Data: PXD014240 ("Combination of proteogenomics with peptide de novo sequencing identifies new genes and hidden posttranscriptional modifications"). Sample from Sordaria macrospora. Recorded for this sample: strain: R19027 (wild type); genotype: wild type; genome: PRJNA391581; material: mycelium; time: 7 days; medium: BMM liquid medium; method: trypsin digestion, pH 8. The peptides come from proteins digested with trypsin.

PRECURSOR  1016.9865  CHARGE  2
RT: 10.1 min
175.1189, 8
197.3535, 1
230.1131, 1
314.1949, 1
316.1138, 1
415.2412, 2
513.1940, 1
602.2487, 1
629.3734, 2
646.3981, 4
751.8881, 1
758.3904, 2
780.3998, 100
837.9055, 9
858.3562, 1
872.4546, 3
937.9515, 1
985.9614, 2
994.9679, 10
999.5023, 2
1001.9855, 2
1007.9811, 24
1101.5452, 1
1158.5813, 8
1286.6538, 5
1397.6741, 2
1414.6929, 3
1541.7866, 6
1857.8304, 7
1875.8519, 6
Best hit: SAAEDGAQQGTQNETLTRR
How sure: very strong, 99%
Modified residues: none
Precursor error: +0.7 ppm
Matched intensity: 84%
Organism: Sordaria macrospora
Measured neutral mass: 2031.958 Da
Order taken from the database: S1-A2, G10-E14, T15-R18
Peak identities: {"y1": 175.1189, "b3": 230.1131, "y2-NH3": 314.1949, "internal AED": 316.1138, "y3-NH3": 415.2412, "b6-H2O": 513.1940, "b7": 602.2487, "y5-NH3": 629.3734, "y5": 646.3981, "y13^2+": 751.8881, "y14^2+": 780.3998, "y15^2+": 837.9055, "b9": 858.3562, "y7-NH3": 872.4546, "y17^2+": 937.9515, "p-H2O^2+": 1007.9811, "y10-NH3": 1158.5813, "y11-NH3": 1286.6538, "y12-NH3": 1414.6929, "y14-H2O": 1541.7866}